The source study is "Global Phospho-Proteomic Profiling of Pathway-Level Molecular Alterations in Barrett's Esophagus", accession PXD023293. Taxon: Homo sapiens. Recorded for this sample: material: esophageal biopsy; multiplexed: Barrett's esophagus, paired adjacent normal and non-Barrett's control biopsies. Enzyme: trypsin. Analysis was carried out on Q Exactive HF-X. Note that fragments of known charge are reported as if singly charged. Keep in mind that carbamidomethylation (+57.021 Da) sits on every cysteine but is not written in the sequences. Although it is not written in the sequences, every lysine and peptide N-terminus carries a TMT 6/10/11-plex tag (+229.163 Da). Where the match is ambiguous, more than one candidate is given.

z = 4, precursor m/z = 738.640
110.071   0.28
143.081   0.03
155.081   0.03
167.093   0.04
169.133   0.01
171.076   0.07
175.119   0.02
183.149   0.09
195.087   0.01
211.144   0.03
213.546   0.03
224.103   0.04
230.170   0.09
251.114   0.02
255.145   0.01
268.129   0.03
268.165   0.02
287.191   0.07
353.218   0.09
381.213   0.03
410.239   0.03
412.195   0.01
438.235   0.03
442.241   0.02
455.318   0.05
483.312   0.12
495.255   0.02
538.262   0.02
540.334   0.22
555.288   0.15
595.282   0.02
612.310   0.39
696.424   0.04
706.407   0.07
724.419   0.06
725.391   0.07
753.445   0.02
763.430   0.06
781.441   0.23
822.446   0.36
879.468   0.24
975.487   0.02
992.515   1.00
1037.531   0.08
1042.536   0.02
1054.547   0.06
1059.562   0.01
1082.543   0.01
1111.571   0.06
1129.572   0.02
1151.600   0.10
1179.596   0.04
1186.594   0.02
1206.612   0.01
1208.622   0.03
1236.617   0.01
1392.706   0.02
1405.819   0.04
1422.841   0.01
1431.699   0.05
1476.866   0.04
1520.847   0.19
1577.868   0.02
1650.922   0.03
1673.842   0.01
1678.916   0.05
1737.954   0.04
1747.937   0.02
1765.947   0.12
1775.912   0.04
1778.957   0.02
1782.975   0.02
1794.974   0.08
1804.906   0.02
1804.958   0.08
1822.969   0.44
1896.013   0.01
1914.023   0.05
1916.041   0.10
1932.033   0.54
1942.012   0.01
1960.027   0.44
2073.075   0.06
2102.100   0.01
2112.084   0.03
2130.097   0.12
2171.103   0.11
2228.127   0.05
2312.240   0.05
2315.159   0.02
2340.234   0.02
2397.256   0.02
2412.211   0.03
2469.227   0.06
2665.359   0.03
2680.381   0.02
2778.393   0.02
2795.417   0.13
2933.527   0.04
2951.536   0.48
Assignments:
mz,ion
175.119,y(1) +R
442.241,y(4) +P(ox)GP
555.288,y(5) +P(ox)
612.310,y(6) +G
725.391,y(7) +I
822.446,y(8) +P
879.468,y(9) +G
992.515,y(10) +P(ox)
1129.572,y(11) +H
1186.594,y(12) +G
1431.699,y(15) +GTS
1037.531,y(19)(2+)
2171.103,y(20) +P
2228.127,y(21) +G
2315.159,y(22) +S
2412.211,y(23) +P
1206.612,y(23)(2+)
2469.227,y(24) +G
2665.359,y(26) +PV
287.191,b(1) +G
483.312,b(3) +PV
540.334,b(4) +G
724.419,b(6) +PS
781.441,b(7) +G
1405.819,b(11)
1520.847,b(12) +D
1577.868,b(13) +G
1678.916,b(14) +T
1765.947,b(15) +S
1822.969,b(16) +G
1960.027,b(17) +H
2073.075,b(18) +P(ox)
2130.097,b(19) +G
2340.234,b(21) +PI
2397.256,b(22) +G
2680.381,b(25) +P(ox)P(ox)G
255.145,y(2)-NH3
538.262,y(5)-NH3
595.282,y(6)-NH3
975.487,y(10)-NH3
706.407,b(6)-H2O
763.430,b(7)-H2O
1747.937,b(15)-H2O
1804.958,b(16)-H2O
1942.012,b(17)-H2O
2112.084,b(19)-H2O
455.318,a(3)
696.424,a(6)
753.445,a(7)
1650.922,a(14)
1737.954,a(15)
1794.974,a(16)
1932.033,a(17)
2102.100,a(19)
2312.240,a(21)
2951.536,prec
143.081,P(ox)G-CO internal
155.081,GP internal
167.093,GH-CO internal
171.076,P(ox)G internal
183.149,PI-CO internal
195.087,GH internal
211.144,PI internal
251.114,HP(ox) internal
268.129,GPP(ox) internal
268.165,GPI internal
381.213,P(ox)GPI internal
438.235,PVGPS internal
495.255,PVGPSG internal
110.071,Imm-H
230.170,tag ion
Peptide call: GPVGPSGPP(ox)GKDGTSGHP(ox)GPIGP(ox)P(ox)GPR (favoured, 70%)
Observed mass: 2950.531 Da